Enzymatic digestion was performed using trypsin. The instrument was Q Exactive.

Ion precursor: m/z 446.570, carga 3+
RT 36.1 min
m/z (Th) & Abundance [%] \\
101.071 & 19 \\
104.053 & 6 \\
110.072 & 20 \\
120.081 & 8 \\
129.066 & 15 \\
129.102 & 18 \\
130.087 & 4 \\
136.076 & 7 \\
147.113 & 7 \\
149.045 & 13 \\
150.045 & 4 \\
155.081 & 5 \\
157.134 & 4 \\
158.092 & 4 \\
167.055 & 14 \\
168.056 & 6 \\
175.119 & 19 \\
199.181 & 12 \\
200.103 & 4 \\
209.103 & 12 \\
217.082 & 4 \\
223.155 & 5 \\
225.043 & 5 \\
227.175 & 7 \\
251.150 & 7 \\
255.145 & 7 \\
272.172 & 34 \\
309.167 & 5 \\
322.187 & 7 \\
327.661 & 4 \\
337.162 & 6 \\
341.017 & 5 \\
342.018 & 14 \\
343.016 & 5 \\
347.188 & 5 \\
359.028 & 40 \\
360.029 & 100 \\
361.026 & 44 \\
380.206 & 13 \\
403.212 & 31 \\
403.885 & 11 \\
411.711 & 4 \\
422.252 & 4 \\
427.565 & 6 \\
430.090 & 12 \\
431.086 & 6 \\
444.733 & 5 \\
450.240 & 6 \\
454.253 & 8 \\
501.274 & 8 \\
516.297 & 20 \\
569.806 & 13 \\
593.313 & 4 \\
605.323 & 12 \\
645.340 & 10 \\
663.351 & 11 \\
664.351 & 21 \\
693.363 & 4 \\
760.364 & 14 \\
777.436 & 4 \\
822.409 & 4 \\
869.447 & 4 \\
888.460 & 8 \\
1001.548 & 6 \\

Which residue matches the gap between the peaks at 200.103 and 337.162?
A gap of 137.059 fits histidine (H), residue mass 137.059.

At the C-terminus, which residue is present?
R, arginine.

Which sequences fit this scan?
GAAHLKDELMPR, secure

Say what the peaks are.
y(1) (175.12); y(2) (272.17); y(3) (403.21); y(4) (516.30); y(5) (645.34); y(6) (760.36); y(7) (888.46); y(7)++ (444.73); y(8) (1001.55); y(8)++ (501.27); y(9)++ (569.81); y(9)+++ (380.21); y(10)++ (605.32); y(10)+++ (403.89); y(11)+++ (427.57); b(2) (129.07); b(3) (200.10); b(4) (337.16); b(7) (693.36); b(7)++ (347.19); b(8) (822.41); b(8)++ (411.71); y(1)-NH3 (158.09); y(2)-NH3 (255.15); a(2) (101.07); a(4) (309.17); AHL internal (322.19); imm. M (104.05); imm. H (110.07)